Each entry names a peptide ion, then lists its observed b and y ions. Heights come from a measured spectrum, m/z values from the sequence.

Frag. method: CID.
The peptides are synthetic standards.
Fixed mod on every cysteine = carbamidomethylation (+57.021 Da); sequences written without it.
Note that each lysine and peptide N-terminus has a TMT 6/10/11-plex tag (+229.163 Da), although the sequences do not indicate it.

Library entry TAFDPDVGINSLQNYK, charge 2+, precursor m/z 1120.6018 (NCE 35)
1909.986	10 y_15
1864.928	20 b_15
1838.949	20 y_14
1701.865	10 b_14
1691.880	30 y_13
1587.822	20 b_13
1576.853	759 y_12
1479.800	10 y_11
1459.763	20 b_12
1364.774	260 y_10
1346.679	20 b_11
1265.705	150 y_9
1259.647	20 b_10
1208.684	20 y_8
1145.604	30 b_9
1095.600	90 y_7
1032.520	40 b_8
981.557	60 y_6
975.498	70 b_7
894.525	30 y_5
876.430	270 b_6
788.930	10 y_12++
781.441	50 y_4
664.350	999 b_4
653.382	60 y_3
549.323	70 b_3
539.339	40 y_2
402.255	60 b_2
376.276	30 y_1
331.218	20 b_1

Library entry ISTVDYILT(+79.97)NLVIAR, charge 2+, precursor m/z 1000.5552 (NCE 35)
1825.991	60 b_14
1754.954	40 b_13
1657.856	110 y_14
1641.870	80 b_12
1570.824	20 y_13
1542.802	60 b_11
1469.776	30 y_12
1429.718	30 b_10
1370.708	80 y_11
1315.675	40 b_9
1255.681	460 y_10
1134.661	160 b_8
1092.618	60 y_9
1021.577	260 b_7
979.534	130 y_8
908.493	270 b_6
866.450	290 y_7
829.432	50 y_14++
785.916	20 y_13++
745.429	999 b_5
735.392	10 y_12++
685.436	529 y_6
630.402	140 b_4
628.344	10 y_10++
571.393	70 y_5
546.812	20 y_9++
531.334	90 b_3
490.270	40 y_8++
458.309	70 y_4
430.286	90 b_2
359.240	80 y_3
343.254	130 b_1

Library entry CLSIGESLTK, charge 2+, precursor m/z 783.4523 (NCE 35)
1190.629	160 b_9
1176.704	360 y_9
1089.581	140 b_8
1063.620	579 y_8
976.588	500 y_7
976.497	30 b_7
889.465	490 b_6
863.504	999 y_6
806.482	130 y_5
760.422	210 b_5
703.401	430 b_4
677.440	599 y_4
590.317	709 b_3
503.285	290 b_2
477.323	280 y_2
390.201	460 b_1
376.276	250 y_1

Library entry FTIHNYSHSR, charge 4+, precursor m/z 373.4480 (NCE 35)
763.348	45 y_6
728.429	15 b_4
649.305	45 y_5
591.370	318 b_3
557.773	30 y_9++
546.787	182 b_7++
507.249	91 y_8++
503.271	212 b_6++
486.242	106 y_4
478.286	424 b_2
450.707	848 y_7++
439.558	61 b_9+++
421.740	227 b_5++
410.547	136 b_8+++
399.210	242 y_3
382.178	166 y_6++
377.239	30 b_1
364.718	999 b_4++
338.502	91 y_8+++
325.156	76 y_5++
300.807	620 y_7+++
262.151	318 y_2
243.625	30 y_4++
200.109	61 y_3++
175.119	76 y_1

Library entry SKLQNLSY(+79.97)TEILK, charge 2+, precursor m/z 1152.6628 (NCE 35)
1988.123	30 y_12
1929.050	559 b_12
1815.966	440 b_11
1702.882	370 b_10
1630.865	340 y_11
1573.839	70 b_9
1472.792	110 b_8
1389.723	519 y_9
1275.680	370 y_8
1229.762	290 b_7
1162.596	320 y_7
1142.730	200 b_6
1075.564	719 y_6
1029.646	939 b_5
994.565	360 y_12++
965.029	300 b_12++
915.603	999 b_4
908.487	400 b_11++
851.945	569 b_10++
832.534	370 y_5
815.936	40 y_11++
787.544	689 b_3
759.394	260 y_10++
736.899	60 b_8++
731.486	230 y_4
674.460	609 b_2
615.385	80 b_7++
602.444	539 y_3
571.869	70 b_6++
489.360	789 y_2
376.276	729 y_1

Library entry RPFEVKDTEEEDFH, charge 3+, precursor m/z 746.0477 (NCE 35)
1041.033	300 b_13++
967.499	999 b_12++
925.936	50 y_13++
909.986	90 b_11++
906.348	130 y_7
845.464	90 b_10++
780.943	70 b_9++
759.435	20 b_4
716.422	20 b_8++
676.257	20 y_5
665.898	599 b_7++
608.384	40 b_6++
547.215	10 y_4
418.172	10 y_3
386.271	20 b_1
380.221	10 b_4++
303.145	70 y_2

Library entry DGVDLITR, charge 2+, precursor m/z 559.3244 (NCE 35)
943.530	120 b_7
842.482	170 b_6
773.452	180 y_7
729.398	200 b_5
716.430	20 y_6
617.362	210 y_5
616.314	929 b_4
502.335	999 y_4
501.287	50 b_3
402.219	20 b_2
389.251	50 y_3
345.197	120 b_1
276.167	20 y_2
175.119	80 y_1

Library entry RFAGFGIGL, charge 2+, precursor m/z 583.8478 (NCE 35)
1035.594	60 b_8
978.572	170 b_7
865.488	450 b_6
808.467	120 b_5
781.424	40 y_8
661.398	70 b_4
634.356	20 y_7
604.377	60 b_3
563.319	160 y_6
533.340	40 b_2
518.300	619 b_8++
506.297	40 y_5
489.790	609 b_7++
433.248	999 b_6++
404.737	80 b_5++
386.271	80 b_1
359.229	10 y_4
331.203	40 b_4++
302.207	30 y_3
189.123	90 y_2

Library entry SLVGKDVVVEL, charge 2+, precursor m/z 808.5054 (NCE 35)
1355.866	10 b_9
1299.808	30 y_10
1256.798	40 b_8
1186.724	40 y_9
1157.729	20 b_7
1087.656	90 y_8
1058.661	40 b_6
1030.635	10 y_7
943.634	20 b_5
742.958	999 b_10++
678.437	899 b_9++
650.408	20 y_10++
628.903	759 b_8++
593.866	30 y_9++
586.376	30 b_4
579.368	460 b_7++
558.350	20 y_5
529.834	390 b_6++
529.355	759 b_3
472.321	50 b_5++
430.286	130 b_2
360.213	30 y_3
317.202	30 b_1

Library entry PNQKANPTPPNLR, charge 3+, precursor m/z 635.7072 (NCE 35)
1309.763	31 b_8
1111.662	51 b_6
997.620	21 b_5
979.532	62 y_9
908.495	103 y_8
866.001	319 b_12++
809.459	113 b_11++
794.452	536 y_7
789.949	62 y_12++
752.438	21 b_10++
732.928	41 y_11++
703.911	10 b_9++
697.399	31 y_6
668.899	93 y_10++
655.385	443 b_8++
604.861	402 b_7++
596.352	443 y_5
569.324	62 b_3
556.335	999 b_6++
499.299	350 y_4
490.270	185 y_9++
463.795	216 b_4++
454.751	103 y_8++
441.266	62 b_2
402.246	21 y_3
298.679	21 y_5++
288.203	21 y_2

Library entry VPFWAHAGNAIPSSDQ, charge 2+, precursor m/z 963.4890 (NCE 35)
1597.739	110 y_15
1393.758	999 b_11
1353.618	10 y_13
1280.674	140 b_10
1209.637	50 b_9
1167.539	20 y_12
1096.502	50 y_11
1095.594	30 b_8
1038.572	90 b_7
967.535	30 b_6
890.454	180 b_15++
888.406	20 y_9
832.941	20 b_14++
831.384	40 y_8
830.476	110 b_5
789.425	20 b_13++
759.439	50 b_4
745.909	20 b_12++
697.383	350 b_11++
646.304	50 y_6
640.841	360 b_10++
605.322	90 b_9++
573.360	20 b_3
548.300	10 b_8++
533.220	529 y_5
329.239	60 b_1